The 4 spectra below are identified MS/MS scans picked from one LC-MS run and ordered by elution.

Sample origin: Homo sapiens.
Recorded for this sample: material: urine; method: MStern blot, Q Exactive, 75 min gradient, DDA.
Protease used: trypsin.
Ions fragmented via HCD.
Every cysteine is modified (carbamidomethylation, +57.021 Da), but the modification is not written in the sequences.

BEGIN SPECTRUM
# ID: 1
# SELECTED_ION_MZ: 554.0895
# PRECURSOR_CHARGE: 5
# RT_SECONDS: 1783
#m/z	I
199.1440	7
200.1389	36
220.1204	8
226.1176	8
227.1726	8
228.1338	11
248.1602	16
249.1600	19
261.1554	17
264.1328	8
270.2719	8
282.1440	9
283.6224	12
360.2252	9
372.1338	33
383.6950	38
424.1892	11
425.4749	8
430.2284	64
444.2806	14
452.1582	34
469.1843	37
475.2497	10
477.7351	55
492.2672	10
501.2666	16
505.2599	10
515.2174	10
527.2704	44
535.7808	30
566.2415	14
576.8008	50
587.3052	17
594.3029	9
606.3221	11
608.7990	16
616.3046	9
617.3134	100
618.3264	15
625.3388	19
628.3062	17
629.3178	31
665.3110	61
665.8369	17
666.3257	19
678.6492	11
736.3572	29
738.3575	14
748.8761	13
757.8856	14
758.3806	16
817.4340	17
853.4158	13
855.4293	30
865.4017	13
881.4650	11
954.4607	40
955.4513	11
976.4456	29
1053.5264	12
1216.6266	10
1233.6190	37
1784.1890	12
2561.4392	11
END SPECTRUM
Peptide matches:
1. YSKNILDRQDPPSVVVTSHQAPGEK via the M+1 peak - 0.90
Mods: none
Protein: Zinc-alpha-2-glycoprotein (AZGP1, P25311)
Measured neutral mass: 2765.411 Da (M+1 peak)
Peak annotations: 617.3134 is b10++; 430.2284 is y4; 477.7351 is y9++; 576.8008 is y11++; 527.2704 is y10++; 954.4607 is y9; 383.6950 is y7++; 1233.6190 is b10; 200.1389 is int(NI-CO); 629.3178 is y6; 665.8369 is b11++; 608.7990 is b10-NH3++; 758.3806 is b13++ M+1; 501.2666 is y5; 757.8856 is b13++; 853.4158 is y8; 748.8761 is b13-H2O++; 1053.5264 is y10; 606.3221 is b5; 228.1338 is int(NI); 515.2174 is int(DRQD); 282.1440 is int(PPS); 264.1328 is int(PPS-H2O); 227.1726 is int(IL); 226.1176 is int(APG); 199.1440 is int(VV)

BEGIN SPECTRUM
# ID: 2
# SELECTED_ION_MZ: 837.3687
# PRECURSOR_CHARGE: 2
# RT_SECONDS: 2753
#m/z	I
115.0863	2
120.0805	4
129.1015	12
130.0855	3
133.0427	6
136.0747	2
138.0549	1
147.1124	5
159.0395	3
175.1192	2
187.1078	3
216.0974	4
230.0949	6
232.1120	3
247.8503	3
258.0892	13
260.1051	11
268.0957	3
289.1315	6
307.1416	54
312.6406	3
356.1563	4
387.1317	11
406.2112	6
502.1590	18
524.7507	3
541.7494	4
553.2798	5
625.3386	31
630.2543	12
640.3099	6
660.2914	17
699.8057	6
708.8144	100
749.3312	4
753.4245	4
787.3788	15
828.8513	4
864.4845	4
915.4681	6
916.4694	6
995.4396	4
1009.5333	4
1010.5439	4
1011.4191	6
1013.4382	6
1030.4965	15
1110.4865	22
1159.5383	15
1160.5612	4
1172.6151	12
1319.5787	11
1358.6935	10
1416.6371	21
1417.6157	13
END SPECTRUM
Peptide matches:
1. [Carbamyl]-DVPCEDKFSFVCK - 0.99
Mods: carbamylation on the N-terminus
Mass error: +0.2 ppm
Protein: Lithostathine-1-alpha (REG1A, P05451)
Measured neutral mass: 1672.723 Da
Peak annotations: 708.8144 is y11++; 307.1416 is y2; 1416.6371 is y11; 502.1590 is int(PCED); 660.2914 is y10++; 1159.5383 is y9; 1030.4965 is y8; 787.3788 is y6; 258.0892 is int(PC); 630.2543 is int(PCEDK); 129.1015 is y1-H2O; 387.1317 is int(PCE); 1319.5787 is y10; 260.1051 is int(VC); 916.4694 is y7 M+1; 640.3099 is y5; 230.0949 is int(PC-CO); 133.0427 is C(cam) immonium; 915.4681 is y7; 406.2112 is y3; 699.8057 is y11-H2O++; 289.1315 is y2-H2O; 147.1124 is y1; 553.2798 is y4; 120.0805 is F immonium; 828.8513 is precursor-NH3++; 159.0395 is b1; 130.0855 is y1-NH3; 232.1120 is int(VC-CO)

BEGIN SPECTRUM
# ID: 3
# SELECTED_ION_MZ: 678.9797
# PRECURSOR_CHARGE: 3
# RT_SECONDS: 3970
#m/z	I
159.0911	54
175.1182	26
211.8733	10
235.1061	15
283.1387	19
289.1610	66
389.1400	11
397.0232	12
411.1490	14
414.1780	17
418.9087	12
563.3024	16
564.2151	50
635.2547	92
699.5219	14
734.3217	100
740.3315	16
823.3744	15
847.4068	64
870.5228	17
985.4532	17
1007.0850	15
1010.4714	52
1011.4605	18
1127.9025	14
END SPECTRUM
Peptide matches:
1. YAQTPANMFYIVACDNR via the M+1 peak - 0.90
Mods: only the fixed ones
Protein: Non-secretory ribonuclease (RNASE2, P10153)
Measured neutral mass: 2033.917 Da (M+1 peak)
Peak annotations: 734.3217 is y6; 635.2547 is y5; 289.1610 is y2; 847.4068 is y7; 1010.4714 is y8; 564.2151 is y4; 175.1182 is y1; 283.1387 is int(PAN); 414.1780 is int(PANM); 235.1061 is b2

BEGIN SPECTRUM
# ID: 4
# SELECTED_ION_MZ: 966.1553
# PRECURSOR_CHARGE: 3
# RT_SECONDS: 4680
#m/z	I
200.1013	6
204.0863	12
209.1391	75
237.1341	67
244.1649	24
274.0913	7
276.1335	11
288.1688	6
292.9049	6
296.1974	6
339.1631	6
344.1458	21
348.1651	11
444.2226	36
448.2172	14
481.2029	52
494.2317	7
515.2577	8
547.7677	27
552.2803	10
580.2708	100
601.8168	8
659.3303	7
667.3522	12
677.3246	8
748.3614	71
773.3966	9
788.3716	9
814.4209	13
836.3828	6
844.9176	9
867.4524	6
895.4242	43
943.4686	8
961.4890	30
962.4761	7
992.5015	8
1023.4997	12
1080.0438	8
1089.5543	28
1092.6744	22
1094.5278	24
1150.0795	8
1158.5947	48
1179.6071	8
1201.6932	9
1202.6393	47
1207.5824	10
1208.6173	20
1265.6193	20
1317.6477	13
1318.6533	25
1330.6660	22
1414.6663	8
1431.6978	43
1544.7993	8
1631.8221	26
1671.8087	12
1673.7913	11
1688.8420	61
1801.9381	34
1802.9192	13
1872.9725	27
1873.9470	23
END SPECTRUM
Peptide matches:
1. HVEDVPAFQALGSLNDLQFFRYNSK via the M+1 peak - 0.90
Mods: none
Protein: Zinc-alpha-2-glycoprotein (AZGP1, P25311)
Measured neutral mass: 2895.444 Da (M+1 peak)
Peak annotations: 580.2708 is b5; 209.1391 is a2; 748.3614 is b7; 237.1341 is b2; 1688.8420 is y14; 481.2029 is b4; 1158.5947 is y20++; 1202.6393 is y9; 895.4242 is b8; 1431.6978 is y11; 444.2226 is int(PAFQ); 1801.9381 is y15; 961.4890 is y7; 1089.5543 is y8; 547.7677 is b10++; 1872.9725 is y16; 1631.8221 is y13; 1318.6533 is y10 M+1; 1094.5278 is b10; 344.1458 is int(VED); 1265.6193 is y22++; 448.2172 is b8++; 1317.6477 is y10; 814.4209 is y6; 667.3522 is y5; 1023.4997 is b9; 1671.8087 is y14-NH3; 348.1651 is b3-H2O; 276.1335 is int(FQ); 552.2803 is a5; 844.9176 is y14++; 515.2577 is int(PAFQA); 992.5015 is y17-NH3++; 1414.6663 is y11-NH3; 1544.7993 is y12; 1150.0795 is y20-NH3++; 601.8168 is y9++; 943.4686 is y7-H2O; 677.3246 is b6; 494.2317 is y4-NH3; 659.3303 is y10++; 200.1013 is int(QA); 339.1631 is b6++